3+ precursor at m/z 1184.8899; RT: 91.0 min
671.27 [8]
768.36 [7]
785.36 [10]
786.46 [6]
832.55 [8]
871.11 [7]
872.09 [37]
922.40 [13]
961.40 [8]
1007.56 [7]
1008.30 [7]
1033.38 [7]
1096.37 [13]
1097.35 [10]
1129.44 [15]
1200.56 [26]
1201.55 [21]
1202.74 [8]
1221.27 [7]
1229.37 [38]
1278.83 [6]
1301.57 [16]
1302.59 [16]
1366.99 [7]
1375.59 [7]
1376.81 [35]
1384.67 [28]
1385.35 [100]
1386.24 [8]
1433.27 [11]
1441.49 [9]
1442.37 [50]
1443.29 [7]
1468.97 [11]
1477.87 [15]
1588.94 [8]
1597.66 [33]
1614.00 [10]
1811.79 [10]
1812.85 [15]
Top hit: DLVNSAANPDVAENEGNTPSGAQTPAAEEENVKTL, 90%
Modified residues: none; Theoretical neutral mass: 3551.6500 Da; Mass error: -0.6 ppm; Share of listed intensity explained: 43%; Bonds covered: 12 of 34; Source protein: Ribosome-associated protein oga1 (oga1, O42914); Taxon: Schizosaccharomyces pombe; Neutral mass: 3551.648 Da; Residues the ladder does not order: D1-A7, P9-D10, A12-E13, N14-E15, G16-N17, P19-Q23, P25-A27, E29-L35
Ions assigned:
* 832.55 = y(7)
* 961.40 = y(8)
* 1200.56 = y(11)
* 1301.57 = y(12)
* 922.40 = y(18) 2+
* 1007.56 = y(20) 2+
* 1129.44 = y(22) 2+
* 1229.37 = y(24) 2+
* 1278.83 = y(25) 2+
* 1384.67 = y(27) 2+
* 1441.49 = y(28) 2+
* 671.27 = b(7)
* 785.36 = b(8)
* 1096.37 = b(11)
* 1811.79 = b(18)
* 1375.59 = y(27)-H2O 2+
* 768.36 = b(8)-NH3
* 786.46 = b(8) isotope
* 1097.35 = b(11) isotope
* 1201.55 = y(11) isotope
* 1302.59 = y(12) isotope

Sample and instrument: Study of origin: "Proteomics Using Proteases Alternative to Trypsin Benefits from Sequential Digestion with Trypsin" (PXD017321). The sample comes from Schizosaccharomyces pombe OY26. Sample details: strain: oy26; material: whole cell lysate; extract: in-gel digest with AspN. The proteins had been digested by Asp-N. Mass spectrometer: LTQ Orbitrap Elite. Fragmentation method: CID. Fragment tolerance: 0.5 m/z.